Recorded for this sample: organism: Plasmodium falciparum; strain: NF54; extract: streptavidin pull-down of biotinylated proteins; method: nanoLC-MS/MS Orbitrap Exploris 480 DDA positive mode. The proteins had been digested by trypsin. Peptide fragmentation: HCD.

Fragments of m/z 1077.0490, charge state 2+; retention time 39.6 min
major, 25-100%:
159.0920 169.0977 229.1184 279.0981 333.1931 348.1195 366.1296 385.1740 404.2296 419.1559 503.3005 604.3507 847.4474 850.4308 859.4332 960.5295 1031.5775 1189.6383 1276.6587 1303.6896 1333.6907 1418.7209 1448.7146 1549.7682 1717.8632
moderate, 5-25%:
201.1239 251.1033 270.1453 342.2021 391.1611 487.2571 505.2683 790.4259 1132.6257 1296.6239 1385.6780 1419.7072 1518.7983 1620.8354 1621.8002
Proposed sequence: EVIYMVDPIDEYAVQQLK, 0.85; other, 0.15
Chemical formula: C98H153N21O31S
Calculated monoisotopic mass: 2152.0762 Da
Precursor mass error: +3.4 ppm
Bonds covered: 5 of 17
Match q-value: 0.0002
Precursor neutral mass: 2152.083 Da
Peptide ends: one end was not made by the enzyme
Order not fixed by the main ion series: E1-V2, M5-V6, P8-K18
Matched peaks: a2+ (201.1239); b2+ (229.1184); b3+ (342.2021); b4-H2O+ (487.2571); b4+ (505.2683); y11+ (1303.6896); y12+ (1418.7209)